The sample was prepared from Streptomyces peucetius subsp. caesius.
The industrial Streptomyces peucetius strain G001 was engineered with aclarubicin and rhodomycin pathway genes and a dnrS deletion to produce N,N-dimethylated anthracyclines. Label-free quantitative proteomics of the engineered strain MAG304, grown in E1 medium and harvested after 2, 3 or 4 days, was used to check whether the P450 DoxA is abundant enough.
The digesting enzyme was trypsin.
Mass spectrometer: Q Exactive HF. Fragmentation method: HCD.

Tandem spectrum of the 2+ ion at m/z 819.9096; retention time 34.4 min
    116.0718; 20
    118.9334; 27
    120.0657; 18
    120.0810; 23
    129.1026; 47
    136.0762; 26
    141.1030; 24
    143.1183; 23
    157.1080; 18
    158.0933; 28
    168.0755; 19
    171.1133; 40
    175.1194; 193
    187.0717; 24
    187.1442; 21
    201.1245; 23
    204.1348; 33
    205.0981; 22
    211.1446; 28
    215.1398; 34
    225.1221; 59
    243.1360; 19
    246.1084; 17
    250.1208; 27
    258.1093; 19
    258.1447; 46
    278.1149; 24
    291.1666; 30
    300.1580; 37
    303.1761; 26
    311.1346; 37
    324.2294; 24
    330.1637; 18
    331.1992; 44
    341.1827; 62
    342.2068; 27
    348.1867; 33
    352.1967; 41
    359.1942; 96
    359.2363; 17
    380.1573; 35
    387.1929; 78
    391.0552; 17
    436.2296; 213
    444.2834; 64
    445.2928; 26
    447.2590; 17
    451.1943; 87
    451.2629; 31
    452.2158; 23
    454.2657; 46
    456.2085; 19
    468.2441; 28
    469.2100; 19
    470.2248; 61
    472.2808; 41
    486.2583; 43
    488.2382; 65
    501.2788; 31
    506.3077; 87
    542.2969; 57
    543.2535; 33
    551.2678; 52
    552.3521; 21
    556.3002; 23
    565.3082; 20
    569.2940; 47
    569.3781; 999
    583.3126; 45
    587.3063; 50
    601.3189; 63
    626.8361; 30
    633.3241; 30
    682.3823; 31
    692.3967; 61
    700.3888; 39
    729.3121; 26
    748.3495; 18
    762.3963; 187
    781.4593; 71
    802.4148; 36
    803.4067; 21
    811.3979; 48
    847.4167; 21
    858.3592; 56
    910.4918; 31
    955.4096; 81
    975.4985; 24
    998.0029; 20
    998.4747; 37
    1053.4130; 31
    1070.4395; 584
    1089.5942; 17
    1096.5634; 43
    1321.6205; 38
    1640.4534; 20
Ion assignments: y1 +R at 175.12, y3 +LA at 359.24, y5 +PL at 569.38, y7 +PD at 781.46, y8 +E at 910.49, y10 +GE at 1096.56, y11^2 +R at 626.84, y14^2 +AAE at 762.40, b2 +DA at 187.07, b3 +A at 258.11, b5 +ER at 543.25, b7 +GE at 729.31, b8 +E at 858.36, b9 +P at 955.41, b10 +D at 1070.44, y1-H2O at 157.11, y1-NH3 at 158.09, y5-NH3 at 552.35, b9-H2O^2 at 469.21, b10-NH3 at 1053.41, precursor-NH3^2 at 811.40, int. PL at 211.14, int. PLL at 324.23
Best candidate: DAAERGEEPDPLLAR
Match confidence: 0.99
Modified residues: none
Precursor error: +2.3 ppm
Share of listed intensity explained: 48%
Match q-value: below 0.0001
From protein: Phosphoenolpyruvate carboxylase (ppc, A0ABY6I6E5)
Location: 878-892
Species: Streptomyces peucetius